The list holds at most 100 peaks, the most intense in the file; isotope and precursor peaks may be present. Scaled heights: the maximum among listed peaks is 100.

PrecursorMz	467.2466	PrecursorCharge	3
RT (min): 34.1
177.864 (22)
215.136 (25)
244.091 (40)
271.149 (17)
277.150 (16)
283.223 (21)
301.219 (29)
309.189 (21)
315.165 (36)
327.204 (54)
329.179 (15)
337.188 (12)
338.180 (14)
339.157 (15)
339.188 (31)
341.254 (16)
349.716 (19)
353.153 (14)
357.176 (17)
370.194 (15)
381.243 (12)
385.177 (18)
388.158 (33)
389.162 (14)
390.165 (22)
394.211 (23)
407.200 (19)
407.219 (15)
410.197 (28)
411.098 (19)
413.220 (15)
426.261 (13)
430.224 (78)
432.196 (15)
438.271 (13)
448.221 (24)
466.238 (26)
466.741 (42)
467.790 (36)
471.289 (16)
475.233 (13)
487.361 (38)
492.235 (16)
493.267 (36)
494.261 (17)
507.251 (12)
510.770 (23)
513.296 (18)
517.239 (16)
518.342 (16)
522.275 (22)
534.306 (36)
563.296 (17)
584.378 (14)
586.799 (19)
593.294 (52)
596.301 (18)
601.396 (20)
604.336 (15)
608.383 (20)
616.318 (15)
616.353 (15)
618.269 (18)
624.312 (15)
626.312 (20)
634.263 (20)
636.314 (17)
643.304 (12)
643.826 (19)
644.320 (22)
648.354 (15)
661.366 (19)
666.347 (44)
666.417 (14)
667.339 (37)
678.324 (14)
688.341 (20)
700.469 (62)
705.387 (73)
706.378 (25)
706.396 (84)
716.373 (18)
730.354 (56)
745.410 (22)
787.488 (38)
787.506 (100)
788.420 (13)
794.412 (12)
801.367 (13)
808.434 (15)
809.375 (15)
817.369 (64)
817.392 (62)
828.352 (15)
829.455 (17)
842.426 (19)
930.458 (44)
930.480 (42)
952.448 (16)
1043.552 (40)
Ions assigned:
* 430.224 = y4
* 593.294 = y5 +Y
* 730.354 = y6 +H
* 817.392 = y7 +S
* 930.458 = y8 +I
* 1043.552 = y9 +L
* 522.275 = y9^2
* 586.799 = y10^2 +E
* 643.826 = y11^2 +N
* 357.176 = b3 +INE
* 315.165 = y3-18
* 329.179 = a3
Candidate: INELISHYPEGK
Confidence: 99%
Not ruled out: none close
Calculated mass: 1398.7143 Da; Precursor mass error: +2.6 ppm; Share of listed intensity explained: 18%; Backbone bonds with an ion: 8 of 11; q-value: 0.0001; Neutral mass: 1398.718 Da

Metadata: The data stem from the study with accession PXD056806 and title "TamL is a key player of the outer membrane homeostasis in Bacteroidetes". Sample: Flavobacterium johnsoniae. Sample details: medium: CYE medium. The digesting enzyme was trypsin. Note that the instrument was timsTOF Pro.